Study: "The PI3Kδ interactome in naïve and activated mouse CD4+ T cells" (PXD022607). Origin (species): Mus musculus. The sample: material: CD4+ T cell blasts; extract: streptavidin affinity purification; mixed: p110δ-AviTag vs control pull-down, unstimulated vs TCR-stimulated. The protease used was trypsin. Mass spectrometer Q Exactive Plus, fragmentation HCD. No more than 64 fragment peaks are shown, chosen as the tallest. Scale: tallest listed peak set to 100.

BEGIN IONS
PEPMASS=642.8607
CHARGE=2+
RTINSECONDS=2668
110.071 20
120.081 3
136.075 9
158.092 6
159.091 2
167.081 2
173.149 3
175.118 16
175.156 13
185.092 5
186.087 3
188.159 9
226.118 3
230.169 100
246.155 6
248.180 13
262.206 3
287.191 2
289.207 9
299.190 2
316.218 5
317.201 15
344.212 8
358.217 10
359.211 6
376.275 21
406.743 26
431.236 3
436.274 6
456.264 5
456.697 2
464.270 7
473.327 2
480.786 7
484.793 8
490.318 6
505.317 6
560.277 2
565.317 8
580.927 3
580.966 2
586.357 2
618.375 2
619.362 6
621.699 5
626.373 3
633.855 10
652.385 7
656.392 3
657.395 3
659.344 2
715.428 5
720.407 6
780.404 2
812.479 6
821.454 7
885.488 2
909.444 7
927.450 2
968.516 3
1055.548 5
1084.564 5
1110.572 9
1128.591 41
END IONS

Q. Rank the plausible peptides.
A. (+229.16)-SFTTNEK(+229.16)
Assignment confidence: firm, 99%

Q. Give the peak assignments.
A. immonium F = 120.081, intact tag = 230.169, a1 = 289.207, b1 = 317.201, y1 = 376.275, a2 = 436.274, b2 = 464.270, y2 = 505.317, b3 = 565.317, y3 = 619.362, parent-H2O^2 = 633.855, y4 = 720.407, b5 = 780.404, y5 = 821.454, b6 = 909.444, y6 = 968.516

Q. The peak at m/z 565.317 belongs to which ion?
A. The peak at m/z 565.317 comes from b3, that is, the first 3 residues (SFT), charge 1+.

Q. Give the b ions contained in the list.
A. b1, b2, b3, b5 and b6.

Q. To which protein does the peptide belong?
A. Tripartite motif-containing protein 29 (Trim29, Q8R2Q0), residues 301 to 307.

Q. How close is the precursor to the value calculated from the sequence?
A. The theoretical value, m/z 642.8636, yields a relative error of -4.6 ppm.